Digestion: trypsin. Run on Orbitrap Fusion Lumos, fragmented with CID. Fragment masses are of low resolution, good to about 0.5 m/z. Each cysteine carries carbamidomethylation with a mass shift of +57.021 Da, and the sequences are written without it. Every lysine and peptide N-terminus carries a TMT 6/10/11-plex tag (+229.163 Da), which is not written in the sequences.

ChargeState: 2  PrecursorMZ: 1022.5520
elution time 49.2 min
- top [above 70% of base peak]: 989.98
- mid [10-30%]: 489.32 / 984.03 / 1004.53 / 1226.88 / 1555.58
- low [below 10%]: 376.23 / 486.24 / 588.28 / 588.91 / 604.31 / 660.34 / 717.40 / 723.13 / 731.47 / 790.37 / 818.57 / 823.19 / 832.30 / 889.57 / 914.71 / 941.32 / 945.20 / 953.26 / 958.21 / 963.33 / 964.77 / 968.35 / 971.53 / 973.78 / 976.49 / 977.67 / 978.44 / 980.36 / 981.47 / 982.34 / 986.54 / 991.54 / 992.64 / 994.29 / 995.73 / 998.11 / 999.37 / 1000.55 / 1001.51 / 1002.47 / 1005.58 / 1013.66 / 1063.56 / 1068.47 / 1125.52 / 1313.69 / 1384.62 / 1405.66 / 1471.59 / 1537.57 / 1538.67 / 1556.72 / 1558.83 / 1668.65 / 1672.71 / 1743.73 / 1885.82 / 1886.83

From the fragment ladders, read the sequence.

Taking the precursor at m/z 1022.5520 with its charge of 2+, we get a neutral mass of 2043.089 Da.

y ladder (C-terminus first), start = water + proton (19.018):
y1 376.23: +357.21 = K(+229.16)
y2 489.32: +113.09 = L/I
y3 604.31: +114.99 = D
y4 717.40: +113.09 = L/I
y5 818.57: +101.17 = T
y7 976.49: +157.92 = tentatively A + S, or G + T, order unknown
y8 1063.56: +87.07 = S
y9 1226.88: +163.32 = Y
y10 1313.69: +86.81 = S
y11 1384.62: +70.93 = A
y13 1558.83: +174.21 = perhaps S + S
y14 1672.71: +113.88 = N
y15 1743.73: +71.02 = A
From the last y ion up to MH+: 300.37 = A with the terminal +229.16

We read the b series from the N-terminus, starting from a proton (1.007):
b(n) 486.24: +485.23 = perhaps Q + Q, after taking off the terminal +229.16
b(n) 660.34: +174.10 = perhaps S + S
b(n) 731.47: +71.13 = A
b(n) 981.47: +250.00 = tentatively H + L/I, or S + Y, order unknown
b(n) 1068.47: +87.00 = S
b(n) 1125.52: +57.05 = G
b(n) 1555.58: +430.06 = unidentified residues
b(n) 1668.65: +113.07 = L/I
MH+ less water exceeds the last b ion by 357.44, corresponding to K(+229.16)

From b 1125.52, y 818.57 and the neutral mass: 101.01 = T

So far the sequence reads AAN<gap 174.10>ASYSGTTLDLK, with masses in place of the unread parts. I and L are not distinguished.

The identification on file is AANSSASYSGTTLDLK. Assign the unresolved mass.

Gap 174.10 -> SS (174.064)
The peptide's calculated mass is 2043.089 Da.

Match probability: 99%
Peak labels: y(1) +K 376.23; y(2) +L 489.32; y(3) +D 604.31; y(4) +L 717.40; y(5) +T 818.57; y(7) +GT 976.49; y(8) +S 1063.56; y(9) +Y 1226.88; y(10) +S 1313.69; y(11) +A 1384.62; y(13) +SS 1558.83; y(14) +N 1672.71; y(15) +A 1743.73; b(3) +AAN 486.24; b(5) +SS 660.34; b(6) +A 731.47; b(8) +SY 981.47; b(9) +S 1068.47; b(10) +G 1125.52; b(14) 1555.58; b(15) +L 1668.65; b(8)-H2O 963.33; b(14)-H2O 1537.57; b(14)-NH3 1538.67; a(7) 790.37; prec-H2O++ 1013.66; y(7) 13C 977.67; b(14) 13C 1556.72